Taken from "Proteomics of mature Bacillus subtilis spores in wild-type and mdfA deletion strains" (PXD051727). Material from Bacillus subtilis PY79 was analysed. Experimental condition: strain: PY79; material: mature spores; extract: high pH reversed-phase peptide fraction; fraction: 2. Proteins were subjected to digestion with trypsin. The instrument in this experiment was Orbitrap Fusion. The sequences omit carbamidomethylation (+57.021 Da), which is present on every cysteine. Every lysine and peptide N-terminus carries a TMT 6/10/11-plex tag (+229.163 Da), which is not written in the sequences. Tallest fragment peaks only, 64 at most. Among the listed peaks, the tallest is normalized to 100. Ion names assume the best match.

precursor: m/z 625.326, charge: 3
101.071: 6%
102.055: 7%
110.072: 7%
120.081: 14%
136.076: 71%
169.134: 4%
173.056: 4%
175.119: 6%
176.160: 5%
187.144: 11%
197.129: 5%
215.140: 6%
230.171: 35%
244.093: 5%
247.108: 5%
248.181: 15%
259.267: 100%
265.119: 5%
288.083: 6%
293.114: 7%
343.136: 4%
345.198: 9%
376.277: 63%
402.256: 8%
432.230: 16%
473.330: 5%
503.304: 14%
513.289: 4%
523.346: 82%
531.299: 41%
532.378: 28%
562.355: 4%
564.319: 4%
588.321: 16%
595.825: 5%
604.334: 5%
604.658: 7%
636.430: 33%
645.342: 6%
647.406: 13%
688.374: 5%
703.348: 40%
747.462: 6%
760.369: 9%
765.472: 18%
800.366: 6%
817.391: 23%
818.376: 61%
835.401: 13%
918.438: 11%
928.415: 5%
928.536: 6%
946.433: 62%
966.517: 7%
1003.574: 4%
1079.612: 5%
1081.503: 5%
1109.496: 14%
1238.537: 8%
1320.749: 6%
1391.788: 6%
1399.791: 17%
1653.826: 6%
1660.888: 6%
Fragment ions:
y1 +K 376.277
y2 +F 523.346
y3 +I 636.430
y4 +E 765.472
y5 +Y 928.536
b1 +D 345.198
b2 +S 432.230
b3 +V 531.299
b4 +G 588.321
b5 +D 703.348
b6 +D 818.376
b7 +Q 946.433
b8 +Y 1109.496
b9 +E 1238.537
y4-18 747.462
b3-18 513.289
b6-18 800.366
b7-18 928.415
a3 503.304
a7 918.438
a8 1081.503
internal GD 173.056
internal DQ 244.093
internal YE-28 265.119
internal GDD 288.083
internal YE 293.114
Q immonium 101.071
E immonium 102.055
F immonium 120.081
Y immonium 136.076
intact tag 230.171
Suggested sequence: DSVGDDQYEIFK [almost certain, 99%]
Molecular formula: C78[13C]8H130N16[15N]2O28
Calculated monoisotopic mass: 1872.9511 Da
Matched intensity: 66%
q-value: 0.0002
Protein match: Lysine--tRNA ligase (lysS, P37477)
Protein's organism: Bacillus subtilis
Observed mass: 1872.956 Da